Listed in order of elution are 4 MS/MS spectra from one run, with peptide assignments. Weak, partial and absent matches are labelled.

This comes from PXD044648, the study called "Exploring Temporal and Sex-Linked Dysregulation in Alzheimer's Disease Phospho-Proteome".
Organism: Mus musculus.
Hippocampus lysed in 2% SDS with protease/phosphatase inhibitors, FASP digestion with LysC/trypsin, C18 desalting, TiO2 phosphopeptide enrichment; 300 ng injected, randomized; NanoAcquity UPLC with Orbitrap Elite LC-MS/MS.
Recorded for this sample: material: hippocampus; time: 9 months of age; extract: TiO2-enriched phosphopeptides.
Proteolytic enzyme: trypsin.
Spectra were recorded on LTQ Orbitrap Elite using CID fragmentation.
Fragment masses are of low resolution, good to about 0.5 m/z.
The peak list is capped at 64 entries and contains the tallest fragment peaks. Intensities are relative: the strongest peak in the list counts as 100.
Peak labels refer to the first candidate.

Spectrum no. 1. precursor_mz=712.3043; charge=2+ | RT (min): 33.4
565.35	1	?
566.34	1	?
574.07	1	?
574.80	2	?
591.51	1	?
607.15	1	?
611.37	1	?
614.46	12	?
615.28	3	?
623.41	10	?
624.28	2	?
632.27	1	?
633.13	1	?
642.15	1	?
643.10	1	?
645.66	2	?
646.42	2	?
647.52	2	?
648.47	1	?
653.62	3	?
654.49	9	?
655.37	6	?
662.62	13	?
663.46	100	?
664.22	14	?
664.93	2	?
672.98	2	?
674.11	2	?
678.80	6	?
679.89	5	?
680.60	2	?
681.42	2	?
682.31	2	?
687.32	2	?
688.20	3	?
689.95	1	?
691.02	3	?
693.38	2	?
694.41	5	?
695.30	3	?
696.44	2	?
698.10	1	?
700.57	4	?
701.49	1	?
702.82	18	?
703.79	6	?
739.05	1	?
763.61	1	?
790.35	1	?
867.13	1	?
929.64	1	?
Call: no peptide assigned

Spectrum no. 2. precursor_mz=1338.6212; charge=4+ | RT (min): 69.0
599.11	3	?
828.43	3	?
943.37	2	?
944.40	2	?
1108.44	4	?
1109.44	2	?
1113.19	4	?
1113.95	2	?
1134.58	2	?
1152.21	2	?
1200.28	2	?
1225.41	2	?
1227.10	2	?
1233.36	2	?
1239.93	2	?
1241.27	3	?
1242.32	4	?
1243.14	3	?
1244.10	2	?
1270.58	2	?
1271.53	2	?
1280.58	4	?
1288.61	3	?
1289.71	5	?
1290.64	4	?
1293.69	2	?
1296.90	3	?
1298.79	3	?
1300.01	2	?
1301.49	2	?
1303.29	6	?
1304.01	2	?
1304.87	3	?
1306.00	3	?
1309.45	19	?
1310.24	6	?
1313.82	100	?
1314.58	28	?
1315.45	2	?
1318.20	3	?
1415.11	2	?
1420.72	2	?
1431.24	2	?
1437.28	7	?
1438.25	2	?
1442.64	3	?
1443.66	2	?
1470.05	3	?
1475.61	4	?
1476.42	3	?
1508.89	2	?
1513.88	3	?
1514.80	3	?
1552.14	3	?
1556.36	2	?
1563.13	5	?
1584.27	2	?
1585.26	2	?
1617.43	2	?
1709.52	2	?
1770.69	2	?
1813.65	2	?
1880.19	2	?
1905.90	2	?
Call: not identified

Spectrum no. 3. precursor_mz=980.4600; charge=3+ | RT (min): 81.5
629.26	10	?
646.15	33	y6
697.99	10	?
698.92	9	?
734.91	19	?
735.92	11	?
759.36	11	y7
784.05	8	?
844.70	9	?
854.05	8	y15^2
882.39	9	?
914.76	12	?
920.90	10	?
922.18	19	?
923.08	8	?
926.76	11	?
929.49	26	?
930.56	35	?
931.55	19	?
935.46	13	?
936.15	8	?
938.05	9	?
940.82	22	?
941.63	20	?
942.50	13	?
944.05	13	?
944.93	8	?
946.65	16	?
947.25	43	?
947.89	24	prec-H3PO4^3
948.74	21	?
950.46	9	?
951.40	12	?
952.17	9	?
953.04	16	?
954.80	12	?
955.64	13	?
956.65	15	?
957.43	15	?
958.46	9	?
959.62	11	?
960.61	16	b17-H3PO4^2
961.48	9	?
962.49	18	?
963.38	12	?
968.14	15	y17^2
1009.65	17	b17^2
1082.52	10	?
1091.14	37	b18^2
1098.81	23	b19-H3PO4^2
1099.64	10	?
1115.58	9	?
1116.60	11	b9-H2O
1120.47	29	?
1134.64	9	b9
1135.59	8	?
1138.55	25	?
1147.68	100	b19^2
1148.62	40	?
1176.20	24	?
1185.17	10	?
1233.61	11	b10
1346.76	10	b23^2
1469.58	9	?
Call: RT[Phospho]PSLLEQEVKPSTELEYLGPDEND (0.50); else RTPS[Phospho]LLEQEVKPSTELEYLGPDEND (0.35)
Too few site-determining ions to place the modification firmly.

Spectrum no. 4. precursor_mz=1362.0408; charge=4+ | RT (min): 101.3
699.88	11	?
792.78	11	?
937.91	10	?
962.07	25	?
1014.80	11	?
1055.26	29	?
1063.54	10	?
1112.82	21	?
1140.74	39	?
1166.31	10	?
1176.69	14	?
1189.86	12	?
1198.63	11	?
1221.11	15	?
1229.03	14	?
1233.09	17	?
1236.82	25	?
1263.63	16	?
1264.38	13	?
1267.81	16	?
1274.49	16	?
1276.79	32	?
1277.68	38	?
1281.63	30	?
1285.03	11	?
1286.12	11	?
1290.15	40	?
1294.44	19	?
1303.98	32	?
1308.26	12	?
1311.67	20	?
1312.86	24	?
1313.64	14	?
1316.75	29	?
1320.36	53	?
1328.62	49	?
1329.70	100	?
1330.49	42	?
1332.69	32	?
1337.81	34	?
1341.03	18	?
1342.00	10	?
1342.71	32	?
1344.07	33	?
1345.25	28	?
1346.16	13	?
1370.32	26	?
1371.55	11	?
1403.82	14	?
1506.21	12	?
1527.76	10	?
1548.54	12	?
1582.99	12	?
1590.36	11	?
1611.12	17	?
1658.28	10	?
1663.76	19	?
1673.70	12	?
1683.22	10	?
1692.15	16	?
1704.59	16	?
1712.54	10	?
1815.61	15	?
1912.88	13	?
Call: no reliable match